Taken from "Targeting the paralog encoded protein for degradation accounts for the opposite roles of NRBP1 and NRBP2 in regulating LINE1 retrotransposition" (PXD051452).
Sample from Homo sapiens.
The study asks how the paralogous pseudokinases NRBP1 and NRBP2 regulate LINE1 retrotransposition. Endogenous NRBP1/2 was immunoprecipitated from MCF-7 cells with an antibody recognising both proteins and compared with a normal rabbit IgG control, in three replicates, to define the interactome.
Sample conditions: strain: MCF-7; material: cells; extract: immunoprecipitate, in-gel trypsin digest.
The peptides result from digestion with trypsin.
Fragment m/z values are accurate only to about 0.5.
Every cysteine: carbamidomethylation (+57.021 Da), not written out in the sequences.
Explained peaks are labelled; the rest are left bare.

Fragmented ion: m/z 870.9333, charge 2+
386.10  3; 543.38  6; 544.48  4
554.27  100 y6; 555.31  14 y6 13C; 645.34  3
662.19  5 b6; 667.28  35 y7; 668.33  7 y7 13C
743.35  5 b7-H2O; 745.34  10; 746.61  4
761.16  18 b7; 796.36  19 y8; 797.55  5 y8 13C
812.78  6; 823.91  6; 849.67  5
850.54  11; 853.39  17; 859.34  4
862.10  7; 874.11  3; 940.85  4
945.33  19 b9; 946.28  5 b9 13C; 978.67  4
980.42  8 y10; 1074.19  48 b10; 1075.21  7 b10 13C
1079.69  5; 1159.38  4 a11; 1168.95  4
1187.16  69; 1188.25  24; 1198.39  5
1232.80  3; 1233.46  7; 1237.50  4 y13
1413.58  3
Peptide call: (+26.02)-NM(+15.99)DTSAVLAEIPAGPGR
Confidence: probable, 90%
PTMs: an acetaldehyde adduct on the N-terminus and oxidation on M2
Intensity explained: 58%
Protein match: Nuclear receptor-binding protein (NRBP1, Q9UHY1)
Protein positions: 359-375
Observed mass: 1739.852 Da
Order not shown by the fragments: N1-T4, S5-A6, L8-A9, P12-R17